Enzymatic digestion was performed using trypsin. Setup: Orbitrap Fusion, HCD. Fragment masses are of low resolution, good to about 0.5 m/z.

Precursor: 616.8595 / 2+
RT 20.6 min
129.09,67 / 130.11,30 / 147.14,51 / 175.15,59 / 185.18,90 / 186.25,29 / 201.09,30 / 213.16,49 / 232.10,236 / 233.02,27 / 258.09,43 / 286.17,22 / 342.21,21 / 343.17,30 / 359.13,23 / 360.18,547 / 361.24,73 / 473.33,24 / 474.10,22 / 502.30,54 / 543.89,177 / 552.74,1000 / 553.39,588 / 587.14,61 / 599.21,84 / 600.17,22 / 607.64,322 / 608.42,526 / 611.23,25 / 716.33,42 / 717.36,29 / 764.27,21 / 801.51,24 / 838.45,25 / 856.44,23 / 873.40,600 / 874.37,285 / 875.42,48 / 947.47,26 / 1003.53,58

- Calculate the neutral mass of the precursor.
  Taking the proton mass 1.00728 off the m/z and then multiplying by 2 gives 1231.704 Da.

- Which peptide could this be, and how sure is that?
  VIFREIDGRK
Reliability: 0.99

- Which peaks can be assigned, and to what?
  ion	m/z
y1-H2O	129.09
y1	147.14
a2	185.18
b2	213.16
y2-NH3	286.17
y6(2+)	359.13
y3 or b3	360.18
b9(2+)	543.89
prec-H2O(2+)	607.64
y7	873.40
y7 M+1	874.37
y8-NH3	1003.53

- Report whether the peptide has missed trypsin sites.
  Missed after R4 and R9; count 2.

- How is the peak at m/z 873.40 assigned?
  The identity of the m/z 873.40 peak is y7: the last 7 residues (REIDGRK), charge 1+.

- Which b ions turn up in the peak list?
  b2 and b9.

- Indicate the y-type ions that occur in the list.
  y1, y6 and y7.